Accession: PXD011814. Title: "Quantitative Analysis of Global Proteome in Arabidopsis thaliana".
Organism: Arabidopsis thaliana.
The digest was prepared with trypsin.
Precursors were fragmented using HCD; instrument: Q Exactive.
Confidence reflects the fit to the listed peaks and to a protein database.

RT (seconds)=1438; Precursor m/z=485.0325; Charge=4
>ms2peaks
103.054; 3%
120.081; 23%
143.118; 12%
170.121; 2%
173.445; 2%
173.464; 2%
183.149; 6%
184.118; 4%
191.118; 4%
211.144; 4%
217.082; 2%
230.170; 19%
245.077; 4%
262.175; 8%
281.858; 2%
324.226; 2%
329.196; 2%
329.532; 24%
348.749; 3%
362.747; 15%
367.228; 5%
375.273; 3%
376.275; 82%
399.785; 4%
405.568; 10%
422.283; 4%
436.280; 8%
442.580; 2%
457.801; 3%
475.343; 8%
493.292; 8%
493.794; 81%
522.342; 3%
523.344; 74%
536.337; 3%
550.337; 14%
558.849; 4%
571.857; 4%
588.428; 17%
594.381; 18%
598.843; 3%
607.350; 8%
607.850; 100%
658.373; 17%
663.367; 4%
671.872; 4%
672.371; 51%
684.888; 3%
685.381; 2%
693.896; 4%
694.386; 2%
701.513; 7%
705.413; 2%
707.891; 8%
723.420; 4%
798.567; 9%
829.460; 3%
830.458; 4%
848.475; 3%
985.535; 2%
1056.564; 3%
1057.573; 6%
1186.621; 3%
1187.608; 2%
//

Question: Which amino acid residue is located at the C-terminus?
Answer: K, that is, lysine.

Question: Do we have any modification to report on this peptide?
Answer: Yes. Present: a TMT 6/10/11-plex tag on the N-terminus, a TMT 6/10/11-plex tag on K2 and a TMT 6/10/11-plex tag on K10.

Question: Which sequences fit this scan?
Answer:
1. [TMT6plex]-HK[TMT6plex]FDLDEAFK[TMT6plex] (confident, 99%)

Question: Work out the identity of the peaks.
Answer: 120.081 -> F immonium; 184.118 -> b1(2+); 217.082 -> int DE-CO; 230.170 -> cleaved tag; 245.077 -> int DE; 262.175 -> y2(2+); 329.532 -> b4(3+); 362.747 -> b2(2+); 367.228 -> b1; 376.275 -> y1; 405.568 -> b6(3+); 436.280 -> b3(2+); 493.794 -> b4(2+); 523.344 -> y2; 550.337 -> b5(2+); 594.381 -> y3; 598.843 -> b6-H2O(2+); 607.850 -> b6(2+); 663.367 -> b7-H2O(2+); 672.371 -> b7(2+); 705.413 -> y4-H2O; 707.891 -> b8(2+); 723.420 -> y4

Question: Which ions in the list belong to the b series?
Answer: b1, b2, b3, b4, b5, b6, b7 and b8.

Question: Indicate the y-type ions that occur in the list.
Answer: y1, y2, y3 and y4.